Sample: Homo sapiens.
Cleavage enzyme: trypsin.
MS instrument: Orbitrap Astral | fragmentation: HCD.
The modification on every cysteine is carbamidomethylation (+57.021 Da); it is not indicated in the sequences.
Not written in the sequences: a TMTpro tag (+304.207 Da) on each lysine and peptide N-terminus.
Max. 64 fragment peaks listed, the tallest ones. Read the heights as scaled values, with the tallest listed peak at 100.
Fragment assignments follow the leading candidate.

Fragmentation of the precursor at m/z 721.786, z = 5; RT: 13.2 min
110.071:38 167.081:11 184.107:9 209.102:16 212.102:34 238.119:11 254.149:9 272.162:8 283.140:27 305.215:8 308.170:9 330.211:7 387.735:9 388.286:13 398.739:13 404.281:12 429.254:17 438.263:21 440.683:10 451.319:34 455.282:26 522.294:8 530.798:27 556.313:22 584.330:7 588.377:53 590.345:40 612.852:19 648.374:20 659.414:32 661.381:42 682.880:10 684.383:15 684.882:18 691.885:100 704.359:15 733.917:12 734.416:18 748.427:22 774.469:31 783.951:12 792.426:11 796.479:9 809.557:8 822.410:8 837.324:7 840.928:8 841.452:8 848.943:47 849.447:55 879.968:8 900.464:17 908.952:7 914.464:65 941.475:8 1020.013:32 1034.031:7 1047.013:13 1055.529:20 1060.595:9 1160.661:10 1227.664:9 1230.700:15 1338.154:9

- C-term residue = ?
  Lysine, i.e. K.

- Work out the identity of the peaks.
  y(1) = 451.319, y(2) = 588.377, y(3) = 659.414, y(3)^2 = 330.211, y(4) = 796.479, y(4)^2 = 398.739, y(5)^2 = 455.282, y(7)^2 = 556.313, y(8)^2 = 612.852, y(9)^2 = 648.374, y(10)^2 = 691.885, y(11)^2 = 748.427, y(12)^2 = 783.951, b(1) = 404.281, b(3) = 590.345, b(4) = 661.381, b(5) = 774.469, b(8) = 1060.595, b(10) = 1230.700, b(11)^2 = 684.383, b(12)^2 = 733.917, b(14)^2 = 848.943, b(15)^2 = 914.464, b(17)^2 = 1020.013, b(18)^2 = 1055.529, y(10)-18^2 = 682.880, b(18)-17^2 = 1047.013, PN-28 internal = 184.107, AH internal = 209.102, PN internal = 212.102, ALS-18 internal = 254.149, ALS internal = 272.162, PNA internal = 283.140, VAH internal = 308.170, imm(H) = 110.071, tag ion = 305.215, b(11)^2 13C = 684.882, b(12)^2 13C = 734.416, b(14)^2 13C = 849.447

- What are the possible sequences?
  * VADALTNAVAHVDDMPNALSALSDLHAHK: 99%

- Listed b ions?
  b1, b3, b4, b5, b8, b10, b11, b12, b14, b15, b17 and b18.

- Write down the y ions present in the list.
  y1, y2, y3, y4, y5, y7, y8, y9, y10, y11 and y12.

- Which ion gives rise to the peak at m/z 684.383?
  The annotation at m/z 684.383 is b(11)^2, which stands for the first 11 residues (VADALTNAVAH), charge 2+.